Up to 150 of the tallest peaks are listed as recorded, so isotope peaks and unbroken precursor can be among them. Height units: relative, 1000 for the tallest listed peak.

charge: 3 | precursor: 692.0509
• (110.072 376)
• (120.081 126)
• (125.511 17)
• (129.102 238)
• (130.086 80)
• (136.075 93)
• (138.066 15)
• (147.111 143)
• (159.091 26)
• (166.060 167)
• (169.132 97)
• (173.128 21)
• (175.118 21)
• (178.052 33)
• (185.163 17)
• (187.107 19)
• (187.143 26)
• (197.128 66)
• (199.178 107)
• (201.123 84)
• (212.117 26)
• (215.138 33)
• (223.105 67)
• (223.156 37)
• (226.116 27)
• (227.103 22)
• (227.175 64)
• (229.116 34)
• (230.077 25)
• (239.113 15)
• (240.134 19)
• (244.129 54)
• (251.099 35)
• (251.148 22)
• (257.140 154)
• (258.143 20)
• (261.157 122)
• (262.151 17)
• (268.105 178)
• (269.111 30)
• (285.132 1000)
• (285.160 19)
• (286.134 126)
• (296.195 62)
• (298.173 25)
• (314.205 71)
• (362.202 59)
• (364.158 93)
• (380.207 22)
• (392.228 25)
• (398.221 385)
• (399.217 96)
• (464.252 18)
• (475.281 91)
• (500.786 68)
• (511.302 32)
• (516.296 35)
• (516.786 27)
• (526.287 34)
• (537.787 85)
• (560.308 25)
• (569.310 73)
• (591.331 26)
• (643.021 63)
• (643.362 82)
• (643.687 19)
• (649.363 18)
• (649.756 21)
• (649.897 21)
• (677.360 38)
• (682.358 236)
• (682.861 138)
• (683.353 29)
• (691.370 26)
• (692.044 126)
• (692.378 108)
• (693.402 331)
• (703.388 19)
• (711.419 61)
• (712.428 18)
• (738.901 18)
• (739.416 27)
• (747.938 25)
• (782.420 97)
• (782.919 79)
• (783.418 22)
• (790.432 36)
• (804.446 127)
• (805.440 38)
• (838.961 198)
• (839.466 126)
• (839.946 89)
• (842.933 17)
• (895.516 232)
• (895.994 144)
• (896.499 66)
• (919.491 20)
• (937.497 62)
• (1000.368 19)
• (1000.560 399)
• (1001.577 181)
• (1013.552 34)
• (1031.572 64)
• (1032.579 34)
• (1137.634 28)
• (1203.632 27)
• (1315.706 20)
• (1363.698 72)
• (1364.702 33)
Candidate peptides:
1. FHILSLPEHPVTIDLTNK: very strong
Mods: none
Theoretical neutral mass: 2073.1259 Da
Precursor mass error: +2.4 ppm
Bond coverage: 14 of 17
Source protein: L-threonine 3-dehydrogenase (tdh, O31776)
Residues: 264-281
Taxon: Bacillus subtilis
Assigned peaks: H immonium (110.072), F immonium (120.081), y1-H2O (129.102), y1-NH3 (130.086), y1 (147.111), internal PV-CO (169.132), internal LS-CO (173.128), internal TI-CO (187.143), internal PV (197.128), internal IL-CO (199.178), internal LS (201.123), internal TI (215.138), internal HI-CO (223.156), internal PE (227.103), internal IL (227.175), internal ID (229.116), y2-NH3 (244.129), internal HI (251.148), a2 (257.140), a2 isotope (258.143), y2 (261.157), b2 (285.132), b2 isotope (286.134), internal ILS-H2O (296.195), internal SLP (298.173), internal ILS (314.205), y3 (362.202), internal PEH (364.158), b3-H2O (380.207), b3 (398.221), y4 (475.281), y9 2+ (500.786), b4 (511.302), internal PVTID (526.287), b9 2+ (537.787), y10-H2O 2+ (560.308), y10 2+ (569.310), y17 3+ (643.021), y17 3+ isotope (643.362), b12-H2O 2+ (677.360), y12 2+ (682.358), y12 2+ isotope (682.861), parent 3+ (692.044), parent 3+ isotope (692.378), y6 (703.388), b6 (711.419), b6 isotope (712.428), y13 2+ (738.901), y14 2+ (782.420), y14 2+ isotope (782.919), y14 2+ 2nd isotope (783.418), y7 (804.446), y15 2+ (838.961), y15 2+ isotope (839.466), y16 2+ (895.516), b8-H2O (919.491), b8 (937.497), y9 (1000.560), y10 (1137.634), y12 (1363.698), y12 isotope (1364.702)

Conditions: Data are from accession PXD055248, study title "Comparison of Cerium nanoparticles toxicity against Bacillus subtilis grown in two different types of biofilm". The sample material stems from Bacillus subtilis. The sample: strain: NCIB3610. Proteolysis was carried out with trypsin. MS used: Q Exactive.